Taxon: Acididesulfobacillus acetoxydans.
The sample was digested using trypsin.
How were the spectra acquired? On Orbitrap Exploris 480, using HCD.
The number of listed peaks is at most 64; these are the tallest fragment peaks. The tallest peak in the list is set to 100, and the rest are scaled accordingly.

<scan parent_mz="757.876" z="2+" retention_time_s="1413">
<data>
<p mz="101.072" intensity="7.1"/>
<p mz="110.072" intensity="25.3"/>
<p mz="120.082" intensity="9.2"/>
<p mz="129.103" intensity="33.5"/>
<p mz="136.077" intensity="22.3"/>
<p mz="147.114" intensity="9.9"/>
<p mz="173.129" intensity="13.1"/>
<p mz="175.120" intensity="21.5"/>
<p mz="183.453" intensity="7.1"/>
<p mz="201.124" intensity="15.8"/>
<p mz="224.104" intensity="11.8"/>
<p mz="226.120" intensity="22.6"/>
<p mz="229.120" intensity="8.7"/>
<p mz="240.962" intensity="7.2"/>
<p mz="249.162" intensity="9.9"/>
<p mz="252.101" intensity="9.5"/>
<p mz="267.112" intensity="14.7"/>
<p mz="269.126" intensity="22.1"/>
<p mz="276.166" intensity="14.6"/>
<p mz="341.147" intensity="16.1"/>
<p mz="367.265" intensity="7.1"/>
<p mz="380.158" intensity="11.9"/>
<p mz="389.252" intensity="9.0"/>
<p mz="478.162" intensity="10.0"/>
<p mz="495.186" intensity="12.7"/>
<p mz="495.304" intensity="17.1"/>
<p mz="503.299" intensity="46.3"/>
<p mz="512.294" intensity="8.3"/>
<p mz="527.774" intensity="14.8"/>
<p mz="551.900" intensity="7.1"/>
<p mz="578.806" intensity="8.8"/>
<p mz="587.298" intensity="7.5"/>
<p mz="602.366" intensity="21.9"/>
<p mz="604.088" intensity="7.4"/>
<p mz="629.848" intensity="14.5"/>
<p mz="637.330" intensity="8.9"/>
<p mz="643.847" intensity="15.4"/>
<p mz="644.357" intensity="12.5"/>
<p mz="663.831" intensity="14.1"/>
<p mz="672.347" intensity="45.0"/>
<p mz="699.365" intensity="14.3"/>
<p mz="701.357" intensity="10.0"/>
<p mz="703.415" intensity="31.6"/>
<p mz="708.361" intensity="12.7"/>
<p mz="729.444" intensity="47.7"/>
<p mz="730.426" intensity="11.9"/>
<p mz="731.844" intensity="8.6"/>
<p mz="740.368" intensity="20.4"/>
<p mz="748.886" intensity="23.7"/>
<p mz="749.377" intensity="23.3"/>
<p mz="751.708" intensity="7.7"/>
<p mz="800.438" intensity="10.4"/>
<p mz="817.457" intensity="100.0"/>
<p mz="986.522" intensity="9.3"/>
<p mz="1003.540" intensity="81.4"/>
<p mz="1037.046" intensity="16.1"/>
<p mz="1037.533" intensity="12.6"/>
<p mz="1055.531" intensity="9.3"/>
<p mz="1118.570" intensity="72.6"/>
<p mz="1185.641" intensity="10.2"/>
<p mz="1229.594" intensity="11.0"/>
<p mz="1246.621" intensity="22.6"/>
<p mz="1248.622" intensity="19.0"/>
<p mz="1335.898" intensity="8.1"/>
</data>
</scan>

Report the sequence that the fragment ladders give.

From precursor m/z 757.876 and charge 2+, the neutral mass comes to 1513.737 Da.

We read the y series from the C-terminus, starting from water plus a proton (19.018):
y1 175.120: +156.102 = R
y2 276.166: +101.046 = T
y3 389.252: +113.086 = L/I
y4 503.299: +114.047 = N
y5 602.366: +99.067 = V
y6 703.415: +101.049 = T
y7 817.457: +114.042 = N
y8 1003.540: +186.083 = W
y9 1118.570: +115.030 = D
y10 1246.621: +128.051 = Q
From the final y ion to the whole peptide (MH+): 268.12 = a stretch that the mass alone does not identify

Partial sequence: <gap 268.12>QDWNTVNLTR. Read L as L or I.

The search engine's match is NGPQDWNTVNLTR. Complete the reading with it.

NGP weighs 268.117, for the gap of 268.12.
The whole peptide comes to 1513.727 Da, against 1513.737 measured.

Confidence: confident
Peaks accounted for: y1 at 175.120; y2 at 276.166; y3 at 389.252; y4 at 503.299; y5 at 602.366; y6 at 703.415; y7 at 817.457; y8 at 1003.540; y9 at 1118.570; y10 at 1246.621; y11²⁺ at 672.347; b3 at 269.126; y7-NH3 at 800.438; y8-NH3 at 986.522; y10-NH3 at 1229.594; y11-NH3²⁺ at 663.831; b3-NH3 at 252.101; b4-NH3 at 380.158; b5-NH3 at 495.186; internal TV-CO at 173.129; internal TV at 201.124; internal PQ at 226.120; internal PQD at 341.147; immonium Q at 101.072